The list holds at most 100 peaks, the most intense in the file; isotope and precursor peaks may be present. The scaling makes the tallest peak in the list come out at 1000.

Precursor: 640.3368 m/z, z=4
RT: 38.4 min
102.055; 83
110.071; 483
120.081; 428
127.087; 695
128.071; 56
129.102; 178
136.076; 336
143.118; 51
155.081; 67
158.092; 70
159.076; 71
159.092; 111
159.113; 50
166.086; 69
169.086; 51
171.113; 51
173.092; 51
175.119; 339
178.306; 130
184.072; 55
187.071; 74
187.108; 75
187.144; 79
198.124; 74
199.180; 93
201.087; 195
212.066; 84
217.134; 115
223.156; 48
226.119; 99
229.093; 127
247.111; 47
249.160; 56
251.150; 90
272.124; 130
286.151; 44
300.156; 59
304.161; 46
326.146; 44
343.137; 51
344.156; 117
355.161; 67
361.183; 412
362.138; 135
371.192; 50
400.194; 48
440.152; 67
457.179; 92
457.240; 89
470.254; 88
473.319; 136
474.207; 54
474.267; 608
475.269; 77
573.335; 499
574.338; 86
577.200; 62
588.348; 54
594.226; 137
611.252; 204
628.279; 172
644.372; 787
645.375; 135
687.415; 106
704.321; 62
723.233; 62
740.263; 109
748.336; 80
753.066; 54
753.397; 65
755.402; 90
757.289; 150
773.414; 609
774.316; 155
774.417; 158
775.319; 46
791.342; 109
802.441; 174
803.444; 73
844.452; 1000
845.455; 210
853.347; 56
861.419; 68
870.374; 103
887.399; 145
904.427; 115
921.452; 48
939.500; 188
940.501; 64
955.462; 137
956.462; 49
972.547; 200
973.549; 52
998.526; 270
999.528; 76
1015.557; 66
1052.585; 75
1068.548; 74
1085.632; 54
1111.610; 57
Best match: FGPPFPIRNDDIHLHDVDKIGR - 0.90
Chemical formula: C116H176N34O32
Precursor error: -0.3 ppm
Matched intensity: 18%
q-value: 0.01
Order taken from the database: F1-P3, P4-H13, K19-G21
Peak identities:
| m/z | ion |
|---|---|
| 175.119 | y1 |
| 473.319 | y4 |
| 588.348 | y5 |
| 687.415 | y6 |
| 802.441 | y7 |
| 939.500 | y8 |
| 470.254 | y8(2+) |
| 1052.585 | y9 |
| 753.066 | y19(3+) |
| 158.092 | y1-NH3 |
| 998.526 | y17-NH3(2+) |
| 110.071 | imm. H |
| 120.081 | imm. F |
| 753.397 | y19(3+) 13C |
| 803.444 | y7 13C |
| 940.501 | y8 13C |

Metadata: The analysed material came from Scylla paramamosain. Peptides were produced with trypsin as the protease. Precursors were fragmented using HCD; instrument: Orbitrap Fusion Lumos.